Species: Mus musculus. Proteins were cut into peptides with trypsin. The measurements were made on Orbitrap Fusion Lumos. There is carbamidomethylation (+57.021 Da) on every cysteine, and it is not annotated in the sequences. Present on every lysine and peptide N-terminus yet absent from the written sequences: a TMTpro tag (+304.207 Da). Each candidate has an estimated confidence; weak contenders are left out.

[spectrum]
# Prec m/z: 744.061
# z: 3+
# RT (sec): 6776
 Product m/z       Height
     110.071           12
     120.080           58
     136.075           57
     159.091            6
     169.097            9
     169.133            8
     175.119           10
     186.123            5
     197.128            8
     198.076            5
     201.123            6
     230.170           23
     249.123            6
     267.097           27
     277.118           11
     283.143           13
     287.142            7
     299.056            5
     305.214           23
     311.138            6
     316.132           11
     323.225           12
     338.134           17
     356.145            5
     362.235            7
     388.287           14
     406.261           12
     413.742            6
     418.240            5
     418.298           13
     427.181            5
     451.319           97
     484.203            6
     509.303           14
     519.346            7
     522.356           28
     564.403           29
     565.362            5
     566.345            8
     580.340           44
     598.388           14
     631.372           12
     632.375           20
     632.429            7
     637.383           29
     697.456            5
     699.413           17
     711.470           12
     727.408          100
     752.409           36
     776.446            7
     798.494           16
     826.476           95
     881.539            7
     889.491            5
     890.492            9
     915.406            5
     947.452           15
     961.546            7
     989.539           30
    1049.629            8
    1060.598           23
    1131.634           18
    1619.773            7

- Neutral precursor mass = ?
  2229.161 Da, obtained as 3 × (m/z − 1.00728).

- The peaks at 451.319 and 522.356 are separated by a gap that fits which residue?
  Spacing 71.037 -> alanine (A), residue mass 71.037.

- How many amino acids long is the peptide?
  It contains 14 residues.

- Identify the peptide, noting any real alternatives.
  GFAFVYFENVDDAK (prob. 99%)

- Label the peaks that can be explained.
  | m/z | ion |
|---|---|
| 727.408 | b4 |
| 451.319 | y1 |
| 826.476 | b5 |
| 120.080 | Imm-F |
| 136.075 | Imm-Y |
| 580.340 | b3 |
| 752.409 | y4 |
| 989.539 | b6 |
| 637.383 | y3 |
| 522.356 | y2 |
| 305.214 | intact tag |
| 699.413 | a4 |
| 509.303 | b2 |
| 283.143 | internal-YF-CO |
| 277.118 | internal-FE |
| 362.235 | b1 |
| 961.546 | a6 |
| 311.138 | internal-YF |
| 249.123 | internal-FE-CO |

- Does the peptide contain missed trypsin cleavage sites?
  No missed cleavages.